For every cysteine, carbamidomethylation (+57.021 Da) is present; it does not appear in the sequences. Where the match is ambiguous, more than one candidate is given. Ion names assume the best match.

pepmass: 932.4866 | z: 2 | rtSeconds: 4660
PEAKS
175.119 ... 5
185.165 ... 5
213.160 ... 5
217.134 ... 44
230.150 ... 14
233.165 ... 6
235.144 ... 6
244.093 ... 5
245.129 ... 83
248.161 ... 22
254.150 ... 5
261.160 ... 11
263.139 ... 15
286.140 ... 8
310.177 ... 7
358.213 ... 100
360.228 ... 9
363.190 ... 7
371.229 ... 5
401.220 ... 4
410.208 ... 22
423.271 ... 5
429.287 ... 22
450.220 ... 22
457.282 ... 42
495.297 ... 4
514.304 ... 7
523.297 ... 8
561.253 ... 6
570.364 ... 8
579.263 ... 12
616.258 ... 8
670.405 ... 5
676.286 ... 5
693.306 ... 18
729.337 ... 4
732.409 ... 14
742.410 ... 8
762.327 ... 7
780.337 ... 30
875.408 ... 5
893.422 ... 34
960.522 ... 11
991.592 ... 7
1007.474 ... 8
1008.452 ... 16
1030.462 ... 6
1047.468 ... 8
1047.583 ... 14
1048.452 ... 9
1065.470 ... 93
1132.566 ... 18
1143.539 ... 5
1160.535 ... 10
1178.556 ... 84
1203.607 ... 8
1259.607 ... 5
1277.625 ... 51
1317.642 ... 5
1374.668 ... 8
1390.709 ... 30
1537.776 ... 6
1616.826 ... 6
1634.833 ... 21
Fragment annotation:
ion	m/z
y2	248.16
y3	363.19
y4	450.22
y5	579.26
y6	693.31
y7	780.34
y8	893.42
y9	1008.45
y10	1065.47
y11	1178.56
y12	1277.63
y13	1390.71
y14	1537.78
y15	1634.83
b2	230.15
b15	1616.83
y5-H2O	561.25
y6-NH3	676.29
y7-H2O	762.33
y8-H2O	875.41
y10-H2O	1047.47
y10-NH3	1048.45
y11-H2O	1160.54
y12-H2O	1259.61
b3-NH3	310.18
int(LV-CO)	185.17
int(LV)	213.16
int(PF-CO)	217.13
int(FL-CO)	233.17
int(NE)	244.09
int(PF)	245.13
int(FL)	261.16
int(IGD)	286.14
int(PFL)	358.21
int(FLV)	360.23
int(PFLV)	457.28
int(PFLVI)	570.36
Top candidate: TKPFLVIGDLSNESDTK
Confidence: 99%
Other possibilities: none found
PTMs: none | Chemical formula: C82H134N20O29 | Precursor error: -2.1 ppm | Bonds covered: 14 of 16 | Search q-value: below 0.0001 | Protein match: Ketoreductase domain-containing protein (g.18729, A0A1B6GU46) | Location: 54-70 | Observed mass: 1862.959 Da | Order taken from the database: T1-K2, T16-K17

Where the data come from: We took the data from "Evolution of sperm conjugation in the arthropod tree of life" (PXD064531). Recorded for this sample: organism: Cuerna striata; material: spermatostyles (pooled from several males); extract: SDS-PAGE gel slice, in-gel tryptic digest; fraction: gel slice 4. Proteolysis: trypsin. Tandem mass spectra were obtained on Orbitrap Fusion Lumos.